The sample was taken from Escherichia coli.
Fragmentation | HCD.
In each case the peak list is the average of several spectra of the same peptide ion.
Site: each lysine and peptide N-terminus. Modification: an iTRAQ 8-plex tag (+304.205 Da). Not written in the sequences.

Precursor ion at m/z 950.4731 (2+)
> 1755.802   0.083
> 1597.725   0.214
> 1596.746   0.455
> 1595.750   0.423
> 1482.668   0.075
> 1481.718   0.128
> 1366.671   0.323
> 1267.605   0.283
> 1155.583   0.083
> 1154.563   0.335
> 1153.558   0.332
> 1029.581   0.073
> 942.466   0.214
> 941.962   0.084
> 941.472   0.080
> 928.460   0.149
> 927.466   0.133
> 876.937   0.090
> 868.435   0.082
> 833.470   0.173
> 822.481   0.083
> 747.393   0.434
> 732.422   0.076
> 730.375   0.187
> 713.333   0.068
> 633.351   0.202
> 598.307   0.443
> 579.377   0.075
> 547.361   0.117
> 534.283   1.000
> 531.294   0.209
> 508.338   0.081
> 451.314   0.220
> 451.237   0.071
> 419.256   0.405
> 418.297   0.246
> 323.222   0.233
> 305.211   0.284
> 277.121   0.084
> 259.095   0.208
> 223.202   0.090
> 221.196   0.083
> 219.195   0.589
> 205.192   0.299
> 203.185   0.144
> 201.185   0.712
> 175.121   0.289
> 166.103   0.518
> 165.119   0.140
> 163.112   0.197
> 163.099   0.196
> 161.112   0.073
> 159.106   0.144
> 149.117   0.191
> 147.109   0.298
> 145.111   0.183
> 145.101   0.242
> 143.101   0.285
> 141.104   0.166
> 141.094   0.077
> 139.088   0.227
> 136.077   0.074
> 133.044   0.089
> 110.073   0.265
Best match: NDVNPEITDRFEF
Reliability: almost certain
PTMs: only the fixed ones; Elemental formula: C77[13C]7H126N21[15N]O28; Monoisotopic mass: 1898.9317 Da; Matched intensity: 36%; Bonds covered: 7 of 12; Residues the ladder does not order: P5-E6, I7-T8, R10-F13
Peaks accounted for:
mz,ion
277.121,y2-H2O
305.211,tag ion
419.256,b1
534.283,b2
598.307,y4
633.351,b3
713.333,y5
730.375,b4-NH3
747.393,b4
927.466,y7
928.460,y7 M+1
941.472,precursor-H2O²⁺
941.962,precursor-NH3²⁺
1153.558,y9
1154.563,y9 M+1
1155.583,y9 M+2
1267.605,y10
1366.671,y11
1481.718,y12